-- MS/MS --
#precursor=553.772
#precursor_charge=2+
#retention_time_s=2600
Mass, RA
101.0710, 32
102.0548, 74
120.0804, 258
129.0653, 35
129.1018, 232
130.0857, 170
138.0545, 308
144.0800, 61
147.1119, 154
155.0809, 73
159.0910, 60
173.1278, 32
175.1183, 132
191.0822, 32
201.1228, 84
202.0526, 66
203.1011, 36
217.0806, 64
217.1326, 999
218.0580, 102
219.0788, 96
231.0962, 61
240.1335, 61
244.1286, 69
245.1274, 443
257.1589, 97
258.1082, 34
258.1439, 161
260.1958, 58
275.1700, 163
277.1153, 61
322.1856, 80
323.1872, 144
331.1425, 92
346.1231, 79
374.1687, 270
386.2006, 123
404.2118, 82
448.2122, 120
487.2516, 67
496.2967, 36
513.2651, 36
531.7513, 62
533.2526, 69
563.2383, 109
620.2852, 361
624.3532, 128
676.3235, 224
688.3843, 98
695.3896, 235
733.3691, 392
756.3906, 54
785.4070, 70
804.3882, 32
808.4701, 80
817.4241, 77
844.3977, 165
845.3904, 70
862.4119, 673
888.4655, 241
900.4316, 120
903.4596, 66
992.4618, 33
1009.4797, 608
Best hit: PFELSEEQK
How sure: high, 99%
Mods: none
Bonds covered: 8 of 8
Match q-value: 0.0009
Protein match: Acyl protein synthase/acyl-CoA reductase RfbN (VC_0251, Q9KV99)
Position in protein: 16-24
Organism: Vibrio cholerae
Precursor neutral mass: 1105.529 Da
Interpreted peaks: imm(Q) (101.0710); imm(E) (102.0548); imm(F) (120.0804); y1-H2O (129.1018); y1-NH3 (130.0857); y1 (147.1119); int LS-CO (173.1278); int LS (201.1228); int SE (217.0806); a2 (217.1326); b2 (245.1274); y2-H2O (257.1589); int EQ (258.1082); y2-NH3 (258.1439); y2 (275.1700); int FE (277.1153); int SEE (346.1231); b3 (374.1687); y3-H2O (386.2006); y3 (404.2118); b4 (487.2516); y4 (533.2526); y5 (620.2852); y6 (733.3691); y7-H2O (844.3977); y7-NH3 (845.3904); y7 (862.4119); y8 (1009.4797)

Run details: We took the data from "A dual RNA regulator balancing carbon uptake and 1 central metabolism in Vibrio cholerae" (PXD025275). The specimen is from Vibrio cholerae O1 biovar El Tor str. N16961. Co-immunoprecipitation proteomics to identify proteins binding the small protein VcdP in Vibrio cholerae. Wild-type cells carrying an empty vector control or a SPA-tagged VcdP over-expression plasmid were pulled down with anti-FLAG antibody, in three replicates each. Conditions of this sample: material: cell lysate immunoprecipitate; genotype: wild type with SPA-tagged vcdP over-expression plasmid; treatment: anti-FLAG pull-down; medium: LB; time: mid-log phase. Protease: trypsin. Mass spectrometer Q Exactive Plus, fragmentation HCD.